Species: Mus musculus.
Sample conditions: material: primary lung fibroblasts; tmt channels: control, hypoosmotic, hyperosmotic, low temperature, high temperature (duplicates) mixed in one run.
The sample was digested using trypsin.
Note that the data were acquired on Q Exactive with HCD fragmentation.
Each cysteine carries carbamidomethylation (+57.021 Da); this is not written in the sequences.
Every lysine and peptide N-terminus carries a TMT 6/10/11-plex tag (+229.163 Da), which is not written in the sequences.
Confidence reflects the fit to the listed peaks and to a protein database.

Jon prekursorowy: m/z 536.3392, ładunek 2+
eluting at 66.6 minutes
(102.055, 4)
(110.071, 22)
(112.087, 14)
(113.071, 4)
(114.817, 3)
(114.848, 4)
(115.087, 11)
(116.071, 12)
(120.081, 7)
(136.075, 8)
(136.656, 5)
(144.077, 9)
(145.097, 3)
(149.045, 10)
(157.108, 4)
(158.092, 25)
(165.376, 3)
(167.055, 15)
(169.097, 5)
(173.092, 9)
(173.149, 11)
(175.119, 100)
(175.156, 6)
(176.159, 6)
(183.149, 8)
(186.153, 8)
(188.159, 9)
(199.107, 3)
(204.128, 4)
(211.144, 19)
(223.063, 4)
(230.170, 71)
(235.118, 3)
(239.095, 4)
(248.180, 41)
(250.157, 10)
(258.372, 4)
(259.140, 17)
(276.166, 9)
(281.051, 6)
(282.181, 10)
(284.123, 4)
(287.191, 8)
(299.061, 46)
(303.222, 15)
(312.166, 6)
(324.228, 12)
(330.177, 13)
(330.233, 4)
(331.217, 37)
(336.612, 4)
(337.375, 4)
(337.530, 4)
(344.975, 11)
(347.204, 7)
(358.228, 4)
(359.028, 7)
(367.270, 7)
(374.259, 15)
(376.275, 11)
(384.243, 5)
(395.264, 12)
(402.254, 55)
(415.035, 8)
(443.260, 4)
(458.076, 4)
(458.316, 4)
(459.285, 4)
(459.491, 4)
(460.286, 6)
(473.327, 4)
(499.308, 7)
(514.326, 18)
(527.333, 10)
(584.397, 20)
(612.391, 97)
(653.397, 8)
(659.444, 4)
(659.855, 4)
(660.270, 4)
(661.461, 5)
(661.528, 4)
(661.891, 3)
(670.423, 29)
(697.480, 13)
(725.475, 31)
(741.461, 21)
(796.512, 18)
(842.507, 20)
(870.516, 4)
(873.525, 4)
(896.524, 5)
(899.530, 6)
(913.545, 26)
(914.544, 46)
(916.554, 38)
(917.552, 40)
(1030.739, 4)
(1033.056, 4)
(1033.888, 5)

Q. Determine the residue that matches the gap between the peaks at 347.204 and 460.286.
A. With a residue mass of 113.084, leucine or isoleucine (L/I) matches the gap of 113.082.

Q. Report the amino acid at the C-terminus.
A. R, that is, arginine.

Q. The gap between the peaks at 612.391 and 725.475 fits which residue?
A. Spacing 113.084 -> leucine or isoleucine (L/I), residue mass 113.084.

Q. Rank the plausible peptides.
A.
  TAPLIATR 99%

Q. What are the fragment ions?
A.
175.119	y1
276.166	y2
347.204	y3
460.286	y4
287.191	y5++
670.423	y6
741.461	y7
331.217	b1
402.254	b2
499.308	b3
612.391	b4
725.475	b5
796.512	b6
157.108	y1-H2O
158.092	y1-NH3
259.140	y2-NH3
330.177	y3-NH3
443.260	y4-NH3
653.397	y6-NH3
384.243	b2-H2O
303.222	a1
374.259	a2
584.397	a4
697.480	a5
527.333	parent-H2O++
282.181	internal-APL
324.228	internal-PLI
395.264	internal-APLI
112.087	imm(R-NH3)
230.170	intact tag

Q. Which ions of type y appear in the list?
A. y1, y2, y3, y4, y5, y6 and y7.

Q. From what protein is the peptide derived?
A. Alpha-1-syntrophin (Snta1, Q3UVD6), residues 334 to 341.

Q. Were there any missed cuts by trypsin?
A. There are none.

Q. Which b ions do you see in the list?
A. b1, b2, b3, b4, b5 and b6.